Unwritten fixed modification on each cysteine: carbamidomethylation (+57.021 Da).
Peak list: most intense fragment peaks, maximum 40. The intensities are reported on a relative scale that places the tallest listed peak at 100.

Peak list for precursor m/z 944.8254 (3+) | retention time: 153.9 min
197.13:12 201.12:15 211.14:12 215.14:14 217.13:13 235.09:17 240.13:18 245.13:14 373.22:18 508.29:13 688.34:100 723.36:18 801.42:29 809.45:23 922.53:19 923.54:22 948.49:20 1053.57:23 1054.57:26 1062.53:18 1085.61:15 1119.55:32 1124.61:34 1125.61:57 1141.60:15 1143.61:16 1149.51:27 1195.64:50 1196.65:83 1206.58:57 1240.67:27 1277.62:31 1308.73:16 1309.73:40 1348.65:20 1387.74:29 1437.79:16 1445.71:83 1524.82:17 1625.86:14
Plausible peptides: {"PFKPLEQLMGVFPAASGNFLPETWR": 0.99}
Precursor mass error: +2.6 ppm
Share of listed intensity explained: 49%
Source protein: 5'-3' exoribonuclease (XRN2, A0A671WZZ8)
Observed mass: 2831.454 Da
Order not fixed by the main ion series: P1-F2, P4-G10, P21-R25
Ion assignments: 688.34 (y(5)+) | 1445.71 (y(13)+) | 1206.58 (y(10)+) | 1119.55 (y(9)+) | 1277.62 (y(11)+) | 801.42 (y(6)+) | 1387.74 (b(12)+) | 1240.67 (b(11)+) | 948.49 (y(7)+) | 1348.65 (y(12)+) | 240.13 (PAA internal) | 723.36 (y(13)++) | 1062.53 (y(8)+) | 373.22 (b(3)+) | 1141.60 (b(10)+) | 245.13 (b(2)+) | 217.13 (a(2)+) | 211.14 (PL internal)

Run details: Taxon: Sparus aurata. Skin mucus diluted, solubilised with DTT/EDTA buffer, cleaned up with a 2D clean-up kit, SP3 preparation, trypsin/LysC digestion; nanoLC C18 (50 cm) on Q Exactive, positive DDA top-10 HCD. Experimental condition: material: skin mucus; treatment: hypoxia. Proteins were subjected to digestion with trypsin. Measurements were performed with Q Exactive as the instrument.